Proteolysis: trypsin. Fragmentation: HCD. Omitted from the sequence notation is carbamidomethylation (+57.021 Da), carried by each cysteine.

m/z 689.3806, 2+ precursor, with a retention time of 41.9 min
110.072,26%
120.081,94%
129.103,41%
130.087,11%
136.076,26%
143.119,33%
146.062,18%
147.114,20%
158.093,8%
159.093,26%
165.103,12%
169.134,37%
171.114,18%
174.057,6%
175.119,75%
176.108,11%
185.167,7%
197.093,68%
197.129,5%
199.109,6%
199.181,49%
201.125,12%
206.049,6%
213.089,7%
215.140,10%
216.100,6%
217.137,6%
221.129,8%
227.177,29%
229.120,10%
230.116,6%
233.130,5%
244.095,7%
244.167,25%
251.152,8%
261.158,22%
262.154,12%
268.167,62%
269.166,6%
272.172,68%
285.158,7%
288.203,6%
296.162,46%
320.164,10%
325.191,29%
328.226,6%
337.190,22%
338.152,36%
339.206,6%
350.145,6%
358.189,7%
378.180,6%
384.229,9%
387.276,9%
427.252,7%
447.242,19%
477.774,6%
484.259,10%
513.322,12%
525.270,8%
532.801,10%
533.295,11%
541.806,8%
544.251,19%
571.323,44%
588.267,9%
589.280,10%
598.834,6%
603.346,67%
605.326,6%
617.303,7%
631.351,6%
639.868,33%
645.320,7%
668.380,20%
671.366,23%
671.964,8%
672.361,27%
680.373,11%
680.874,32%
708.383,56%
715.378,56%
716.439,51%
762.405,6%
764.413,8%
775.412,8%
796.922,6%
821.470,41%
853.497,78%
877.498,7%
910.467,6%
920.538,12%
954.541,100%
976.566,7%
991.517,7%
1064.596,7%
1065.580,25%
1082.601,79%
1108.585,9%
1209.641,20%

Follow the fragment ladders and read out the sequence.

The precursor's neutral mass is 1376.747 Da, given m/z 689.3806 and charge 2+.

y ladder from the C-terminus, baseline water + proton = 19.018:
y1 175.119: +156.101 = R
y2 288.203: +113.084 = L/I
y3 387.276: +99.073 = V
y5 603.346: +216.070 = possibly D + T, or E + S (order not shown)
y6 716.439: +113.093 = L/I
y7 853.497: +137.058 = H
y8 954.541: +101.044 = T
y9 1082.601: +128.060 = Q
How far from the last y ion to MH+? 295.15 = residues left unassigned

b series (read from the N-terminus; start 1.007, a proton):
b? 197.093: +196.086 = residues left unassigned
b? 296.162: +99.069 = V
b? 525.270: +229.108 = possibly Q + T (order not shown)
b? 775.412: +250.142 = possibly H + L/I (order not shown)

Reading, N- to C-terminus: <196.086>VQTHL<216.070>VLR (unresolved stretches are given as masses). L stands for leucine or isoleucine, which have the same mass.

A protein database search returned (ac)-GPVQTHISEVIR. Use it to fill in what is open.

196.086 Da is (ac)-GP, whose residues add up to 196.085.
216.070 Da is SE, whose residues add up to 216.075.
Total: 1376.741 Da calculated, 1376.747 Da from the precursor.

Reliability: almost certain, 99%
Assigned peaks: H immonium (110.072); y1-NH3 (158.093); y1 (175.119); b2 (197.093); a3 (268.167); y2 (288.203); b3 (296.162); internal-PVQ (325.191); y3 (387.276); y7++ (427.252); y8++ (477.774); b5 (525.270); y9-H2O++ (532.801); y9-NH3++ (533.295); y9++ (541.806); y5 (603.346); y11-NH3++ (631.351); y11++ (639.868); parent-H2O++ (680.373); parent-NH3++ (680.874); y6 (716.439); b7 (775.412); y7 (853.497); y8 (954.541); y9-H2O (1064.596); y9-NH3 (1065.580); y9 (1082.601)